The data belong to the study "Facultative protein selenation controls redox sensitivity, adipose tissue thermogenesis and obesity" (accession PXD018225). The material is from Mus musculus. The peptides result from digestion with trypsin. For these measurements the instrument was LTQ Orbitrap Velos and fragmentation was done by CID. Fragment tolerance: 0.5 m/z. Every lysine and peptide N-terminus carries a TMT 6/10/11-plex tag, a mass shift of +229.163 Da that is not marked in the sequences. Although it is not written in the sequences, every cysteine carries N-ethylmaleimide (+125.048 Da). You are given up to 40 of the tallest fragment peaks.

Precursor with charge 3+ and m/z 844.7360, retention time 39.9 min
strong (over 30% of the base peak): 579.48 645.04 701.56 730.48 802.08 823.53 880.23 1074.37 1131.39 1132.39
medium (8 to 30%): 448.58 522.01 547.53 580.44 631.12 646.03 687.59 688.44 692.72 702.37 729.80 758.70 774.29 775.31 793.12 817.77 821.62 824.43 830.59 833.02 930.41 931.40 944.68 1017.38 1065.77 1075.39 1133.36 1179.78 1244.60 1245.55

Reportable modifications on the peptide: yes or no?
Yes. Reportable: oxidation on M8.

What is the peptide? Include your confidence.
TAIHTAAM(ox)DMLGGSGVENQCR (prob. 95%)

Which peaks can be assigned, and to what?
y5	774.29
y7 +GV	930.41
y8 +S	1017.38
y9 +G	1074.37
y10 +G	1131.39
y11 +L	1244.60
b8 2+	522.01
b9 2+ +D	579.48
b10 2+ +M	645.04
b11 2+ +L	701.56
b12 2+ +G	729.80
b13 2+ +G	758.70
b14 2+ +S	802.08
b15 2+ +G	830.59
b16 2+ +V	880.23
b17 2+ +E	944.68
b20 2+ +NQC	1179.78
b19 2+ or y19 2+	1065.77
y5 M+1	775.31
y7 M+1	931.40
y9 M+1	1075.39
y10 M+1	1132.39
y11 M+1	1245.55

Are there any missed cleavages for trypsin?
No site was missed.